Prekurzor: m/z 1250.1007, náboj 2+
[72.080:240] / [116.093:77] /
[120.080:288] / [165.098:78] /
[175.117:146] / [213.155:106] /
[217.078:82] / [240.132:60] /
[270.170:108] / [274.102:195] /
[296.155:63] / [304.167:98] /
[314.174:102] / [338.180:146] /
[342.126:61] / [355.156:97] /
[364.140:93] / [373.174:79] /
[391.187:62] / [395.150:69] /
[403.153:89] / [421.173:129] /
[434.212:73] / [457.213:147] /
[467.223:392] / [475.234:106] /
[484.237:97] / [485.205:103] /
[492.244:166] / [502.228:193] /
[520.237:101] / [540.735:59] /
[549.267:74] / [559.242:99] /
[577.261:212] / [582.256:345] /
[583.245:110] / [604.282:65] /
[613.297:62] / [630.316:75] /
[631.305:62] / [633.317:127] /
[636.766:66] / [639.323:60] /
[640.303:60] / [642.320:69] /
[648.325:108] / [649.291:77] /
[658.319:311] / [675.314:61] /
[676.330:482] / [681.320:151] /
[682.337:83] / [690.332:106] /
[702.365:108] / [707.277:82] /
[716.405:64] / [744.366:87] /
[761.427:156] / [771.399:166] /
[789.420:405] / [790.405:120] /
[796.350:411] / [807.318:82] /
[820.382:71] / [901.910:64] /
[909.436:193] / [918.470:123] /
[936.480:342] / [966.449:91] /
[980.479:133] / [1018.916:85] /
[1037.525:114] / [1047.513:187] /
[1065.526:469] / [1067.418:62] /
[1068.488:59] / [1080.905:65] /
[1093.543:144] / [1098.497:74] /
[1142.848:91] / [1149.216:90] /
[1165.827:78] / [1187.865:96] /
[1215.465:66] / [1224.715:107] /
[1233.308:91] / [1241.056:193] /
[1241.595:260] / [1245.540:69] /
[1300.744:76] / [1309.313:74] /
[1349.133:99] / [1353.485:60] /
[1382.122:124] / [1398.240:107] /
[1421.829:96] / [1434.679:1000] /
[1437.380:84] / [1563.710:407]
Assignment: GVFSEGVLFEPDELAIDVDEYR (prob. 0.99)
Mods: none; Molecular formula: C113H167N25O39; Monoisotopic mass: 2498.1853 Da; Precursor error: +0.6 ppm; Cleavages seen: 16 of 21; Order not fixed by the main ion series: G1-F3, S4-E5, P11-E13
Assigned peaks:
| m/z | ion |
|---|---|
| 175.117 | y1 |
| 338.180 | y2 |
| 467.223 | y3 |
| 582.256 | y4 |
| 681.320 | y5 |
| 796.350 | y6 |
| 909.436 | y7 |
| 980.479 | y8 |
| 1093.543 | y9 |
| 1434.679 | y12 |
| 1563.710 | y13 |
| 304.167 | b3 |
| 520.237 | b5 |
| 577.261 | b6 |
| 676.330 | b7 |
| 789.420 | b8 |
| 936.480 | b9 |
| 1065.526 | b10 |
| 502.228 | b5-H2O |
| 559.242 | b6-H2O |
| 658.319 | b7-H2O |
| 771.399 | b8-H2O |
| 918.470 | b9-H2O |
| 1047.513 | b10-H2O |
| 492.244 | a5 |
| 549.267 | a6 |
| 1037.525 | a10 |
| 1241.595 | p-NH3^2 |
| 274.102 | internal-SEG |
| 373.174 | internal-SEGV |
| 421.173 | internal-FSEG |
| 72.080 | Imm-V |
| 120.080 | Imm-F |

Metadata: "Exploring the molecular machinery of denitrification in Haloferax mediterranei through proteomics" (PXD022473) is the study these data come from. Sample organism: Haloferax mediterranei ATCC 33500. Sample details: strain: R-4 (ATCC 33500); material: membrane fraction (detergent micelles); genotype: wild type; treatment: anaerobic with 50 mM nitrate (denitrifying); time: 6 days anaerobic incubation; medium: 20% salt water with 0.5% yeast extract; extract: Triton X-100 solubilised membrane proteins; method: reversed-phase peptide LC, positive ESI QTOF, Auto MS/MS. Proteins were proteolysed with trypsin. These are CID spectra.